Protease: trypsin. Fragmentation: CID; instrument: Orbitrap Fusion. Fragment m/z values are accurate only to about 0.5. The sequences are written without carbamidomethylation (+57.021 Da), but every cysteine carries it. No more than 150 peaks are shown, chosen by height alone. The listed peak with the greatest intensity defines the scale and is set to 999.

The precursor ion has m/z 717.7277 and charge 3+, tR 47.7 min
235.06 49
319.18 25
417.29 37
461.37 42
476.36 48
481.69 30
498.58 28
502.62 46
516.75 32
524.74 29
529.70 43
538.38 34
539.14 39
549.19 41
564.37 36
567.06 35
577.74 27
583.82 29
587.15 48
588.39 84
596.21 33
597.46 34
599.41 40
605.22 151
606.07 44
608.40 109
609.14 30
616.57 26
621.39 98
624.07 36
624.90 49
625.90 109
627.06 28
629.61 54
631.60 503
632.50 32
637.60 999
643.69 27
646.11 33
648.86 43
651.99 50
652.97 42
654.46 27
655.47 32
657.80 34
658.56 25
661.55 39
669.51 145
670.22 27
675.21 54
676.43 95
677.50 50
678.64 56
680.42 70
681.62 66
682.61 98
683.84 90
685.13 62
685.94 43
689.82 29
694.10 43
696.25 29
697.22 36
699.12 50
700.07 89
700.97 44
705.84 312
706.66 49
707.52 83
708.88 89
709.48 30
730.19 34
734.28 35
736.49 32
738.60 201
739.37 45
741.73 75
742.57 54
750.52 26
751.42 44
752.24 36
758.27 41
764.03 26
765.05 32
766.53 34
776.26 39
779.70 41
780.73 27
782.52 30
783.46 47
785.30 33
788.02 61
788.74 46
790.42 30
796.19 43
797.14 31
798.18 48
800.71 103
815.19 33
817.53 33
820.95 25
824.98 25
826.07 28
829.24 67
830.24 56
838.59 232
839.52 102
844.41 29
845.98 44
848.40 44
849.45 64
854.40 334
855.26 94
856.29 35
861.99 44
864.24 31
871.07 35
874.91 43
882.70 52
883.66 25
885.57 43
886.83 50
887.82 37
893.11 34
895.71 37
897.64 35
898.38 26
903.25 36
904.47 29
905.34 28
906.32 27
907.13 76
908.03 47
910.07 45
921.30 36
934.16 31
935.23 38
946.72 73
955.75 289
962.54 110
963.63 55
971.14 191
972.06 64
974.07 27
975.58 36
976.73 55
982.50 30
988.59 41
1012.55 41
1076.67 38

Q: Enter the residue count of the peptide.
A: Its length is 21 residues.

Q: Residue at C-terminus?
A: That is lysine (K).

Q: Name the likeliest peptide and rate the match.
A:
* AGLPHTVPAMTLNKVCGSGLK, almost certain

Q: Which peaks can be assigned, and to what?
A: 461.37 y5; 476.36 b5; 605.22 y17 3+; 621.39 y6; 631.60 b19 3+; 637.60 y18 3+; 676.43 b7; 677.50 b7 M+1; 707.52 b14-H2O 2+; 738.60 y14 2+; 838.59 y16 2+; 955.75 y18 2+; 962.54 y9; 963.63 y9 M+1; 975.58 b10; 1076.67 b11

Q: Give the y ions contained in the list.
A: y5, y6, y9, y14, y16, y17 and y18.

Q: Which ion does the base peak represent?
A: The signal at m/z 637.60 corresponds to y18 3+, namely the last 18 residues (PHTVPAMTLNKVCGSGLK), charge 3+.

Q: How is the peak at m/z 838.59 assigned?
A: m/z 838.59 represents y16 2+, namely the last 16 residues (TVPAMTLNKVCGSGLK), charge 2+.

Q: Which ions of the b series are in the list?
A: b5, b7, b10, b11 and b19.